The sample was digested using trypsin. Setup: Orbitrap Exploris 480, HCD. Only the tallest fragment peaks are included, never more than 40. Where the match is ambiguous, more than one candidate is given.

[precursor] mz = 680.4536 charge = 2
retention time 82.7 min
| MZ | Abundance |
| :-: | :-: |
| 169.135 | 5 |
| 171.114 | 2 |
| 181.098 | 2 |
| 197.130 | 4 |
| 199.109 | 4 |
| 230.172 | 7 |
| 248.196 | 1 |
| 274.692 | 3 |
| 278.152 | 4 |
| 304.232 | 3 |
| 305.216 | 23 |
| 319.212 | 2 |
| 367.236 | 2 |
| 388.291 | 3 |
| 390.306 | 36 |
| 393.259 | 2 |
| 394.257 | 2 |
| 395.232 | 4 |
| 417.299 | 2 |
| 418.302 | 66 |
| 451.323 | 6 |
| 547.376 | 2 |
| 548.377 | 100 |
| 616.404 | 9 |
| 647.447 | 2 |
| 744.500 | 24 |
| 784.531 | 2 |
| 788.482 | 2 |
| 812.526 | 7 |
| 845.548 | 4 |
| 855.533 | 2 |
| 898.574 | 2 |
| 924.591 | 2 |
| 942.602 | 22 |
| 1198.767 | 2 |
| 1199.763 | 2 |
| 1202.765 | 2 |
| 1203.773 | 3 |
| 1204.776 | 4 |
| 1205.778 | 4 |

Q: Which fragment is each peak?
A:
ion	m/z
y1 +K(tmtpro)	451.32
y2 +P	548.38
y3 +V	647.45
y4 +P	744.50
y5 +T	845.55
y6 +P	942.60
b1 +(tmtpro)-I	418.30
b3 +PT	616.40
b5 +PV	812.53
y6-H2O	924.59
a1	390.31
a5	784.53
internal-PV-CO	169.14
internal-PT-CO	171.11
internal-PT-H2O	181.10
internal-PV	197.13
internal-PT	199.11
internal-PTPV	395.23
tag ion	305.22

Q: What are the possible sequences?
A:
- (tmtpro)-IPTPVPK(tmtpro), probability 99%